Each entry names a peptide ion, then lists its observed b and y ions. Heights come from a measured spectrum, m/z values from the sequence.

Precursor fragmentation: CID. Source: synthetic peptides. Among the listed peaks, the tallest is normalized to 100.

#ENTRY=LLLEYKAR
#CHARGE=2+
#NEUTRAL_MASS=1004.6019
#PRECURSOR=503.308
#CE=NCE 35
   ProductMz       height   assignment
======================================
     175.119            2           y1
     227.175           26           b2
     246.156            6           y2
     269.161            2        y4^2+
     333.682            1        y5^2+
     340.259            6           b3
     374.251           11           y3
     390.224          100        y6^2+
     446.766           37        y7^2+
     469.302            5           b4
     537.314           47           y4
     632.365            2           b5
     666.357           48           y5
     760.460            1           b6
     779.441           79           y6
     831.497            3           b7
     892.525            3           y7

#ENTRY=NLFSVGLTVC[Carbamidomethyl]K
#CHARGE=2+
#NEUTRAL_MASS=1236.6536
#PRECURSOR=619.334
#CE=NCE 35
   ProductMz       height   assignment
======================================
     228.134           16           b2
     307.143           13           y2
     375.203           35           b3
     406.212           14           y3
     432.236            1        y8^2+
     462.235            8           b4
     505.771           11        y9^2+
     507.260           39           y4
     561.303           11           b5
     562.313            4       y10^2+
     677.365           74           y6
     731.409           13           b7
     776.433           20           y7
     832.456            7           b8
     863.466           68           y8
     931.525            2           b9
    1010.534          100           y9
    1091.555           10          b10
    1123.618            1          y10

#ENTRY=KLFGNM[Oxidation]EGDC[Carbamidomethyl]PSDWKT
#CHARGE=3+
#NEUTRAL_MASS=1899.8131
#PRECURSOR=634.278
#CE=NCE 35
   ProductMz       height   assignment
======================================
     195.131            1        b3^2+
     242.186            3           b2
     248.160           14           y2
     275.137            1        y4^2+
     280.663            1        b5^2+
     318.653            1        y5^2+
     354.181            2        b6^2+
     367.179           31        y6^2+
     389.255            6           b3
     418.702            3        b7^2+
     434.240           20           y3
     446.276            3           b4
     447.195           16        y7^2+
     447.213           16        b8^2+
     504.708           29        y8^2+
     504.726           29        b9^2+
     533.219            5        y9^2+
     549.267            7           y4
     560.319            4           b5
     584.742          100       b10^2+
     671.258            4       y11^2+
     676.784            4       b12^2+
     707.354            3           b6
     728.279            2       y12^2+
     733.352           86           y6
     734.298           75       b13^2+
     756.790            8       y13^2+
     827.337           97       b14^2+
     830.324           14       y14^2+
     836.397            6           b7
     886.866            1       y15^2+
     891.385           82       b15^2+
     893.382           18           y7
     893.419           18           b8
    1008.409           18           y8
    1008.445           18           b9
    1065.431            4           y9
    1168.476           17          b10
    1194.473            1          y10
    1265.529            1          b11
    1341.509            1          y11
    1352.561            1          b12
    1467.588            1          b13
    1653.667            1          b14

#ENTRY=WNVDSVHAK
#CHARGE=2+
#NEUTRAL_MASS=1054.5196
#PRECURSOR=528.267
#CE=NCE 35
   ProductMz       height   assignment
======================================
     218.150            7           y2
     271.158            1        y5^2+
     301.130           47           b2
     355.209           12           y3
     378.206            2        y7^2+
     400.198           18           b3
     419.696            1        b7^2+
     435.227            4        y8^2+
     454.277            9           y4
     455.214            2        b8^2+
     515.225            8           b4
     541.309           19           y5
     602.257            2           b5
     656.336           69           y6
     701.325            2           b6
     755.405          100           y7
     838.384            9           b7
     869.448           18           y8
     909.421           16           b8

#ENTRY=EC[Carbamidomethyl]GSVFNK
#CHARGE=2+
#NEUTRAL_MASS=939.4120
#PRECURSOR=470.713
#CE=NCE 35
   ProductMz       height   assignment
======================================
     147.113           17           y1
     254.150            2        y4^2+
     261.156           41           y2
     290.081            7           b2
     326.177            2        y6^2+
     347.102            2           b3
     406.192            6        y7^2+
     408.224          100           y3
     434.134           13           b4
     507.293           22           y4
     533.202            1           b5
     594.325           16           y5
     651.346           52           y6
     680.271            5           b6
     794.314            7           b7
     811.377            1           y7

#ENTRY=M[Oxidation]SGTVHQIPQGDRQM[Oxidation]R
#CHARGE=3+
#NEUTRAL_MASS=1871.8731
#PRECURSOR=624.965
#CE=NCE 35
   ProductMz       height   assignment
======================================
     235.075            6           b2
     292.096            1           b3
     303.661           15        y4^2+
     361.174            1        y5^2+
     379.169            1        b7^2+
     389.685            1        y6^2+
     393.144            3           b4
     450.213            2           y3
     453.714            1        y7^2+
     492.212            5           b5
     502.241           20        y8^2+
     548.266            2       b10^2+
     558.783           20        y9^2+
     576.777           11       b11^2+
     606.314            8           y4
     622.812            1       y10^2+
     629.271            1           b6
     691.341          100       y11^2+
     712.341            2       b13^2+
     721.341            1           y5
     740.875           33       y12^2+
     757.330            9           b7
     776.370            2       b14^2+
     778.362            2           y6
     791.399           19       y13^2+
     819.910           38       y14^2+
     849.888            5       b15^2+
     863.426           18       y15^2+
     870.414           11           b8
     906.421            1           y7
    1003.474            1           y8
    1095.525            1          b10
    1116.558            1           y9
    1152.547            1          b11
    1267.574            4          b12

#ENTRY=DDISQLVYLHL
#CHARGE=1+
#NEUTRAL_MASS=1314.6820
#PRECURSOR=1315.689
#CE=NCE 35
   ProductMz       height   assignment
======================================
     382.245            2           y3
     431.177            1           b4
     545.308           19           y4
     559.236            2           b5
     644.377           10           y5
     672.320           10           b6
     757.461            6           y6
     771.388           17           b7
     885.519            2           y7
     934.452           36           b8
     972.551            8           y8
    1047.536           36           b9
    1085.635           36           y9
    1184.595          100          b10
    1200.662           17          y10